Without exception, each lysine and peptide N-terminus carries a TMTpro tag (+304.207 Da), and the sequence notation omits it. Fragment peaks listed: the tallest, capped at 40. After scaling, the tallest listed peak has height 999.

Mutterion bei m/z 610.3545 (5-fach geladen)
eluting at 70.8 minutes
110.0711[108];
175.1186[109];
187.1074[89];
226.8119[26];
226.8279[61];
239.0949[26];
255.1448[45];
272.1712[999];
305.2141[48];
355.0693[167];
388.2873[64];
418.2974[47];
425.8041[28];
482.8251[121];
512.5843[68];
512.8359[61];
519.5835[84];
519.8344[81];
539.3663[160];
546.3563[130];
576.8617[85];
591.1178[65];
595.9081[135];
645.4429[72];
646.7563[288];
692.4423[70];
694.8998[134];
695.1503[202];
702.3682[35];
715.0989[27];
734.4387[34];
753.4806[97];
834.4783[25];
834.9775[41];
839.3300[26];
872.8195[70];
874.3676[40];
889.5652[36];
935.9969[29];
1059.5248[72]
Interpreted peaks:
m/z 110.0711: imm. H
m/z 175.1186: y1
m/z 255.1448: y2-NH3
m/z 272.1712: y2
m/z 305.2141: intact tag
m/z 425.8041: b2^2
m/z 482.8251: b3^2
m/z 539.3663: b4^2
m/z 595.9081: b5^2
m/z 645.4429: b6^2
m/z 646.7563: b9^3
m/z 692.4423: b10^3
m/z 753.4806: b8^2
m/z 874.3676: y7
Sequences that fit:
1) KLNLLVTDKHVEGWDDPR: almost certain, 99%
Chemical formula: C119[13C]21H226N30[15N]6O38
Cleavages seen: 11 of 17
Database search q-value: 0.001
Neutral mass: 3046.736 Da

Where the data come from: Proteolytic enzyme: trypsin. Spectrometer: Orbitrap Fusion Lumos.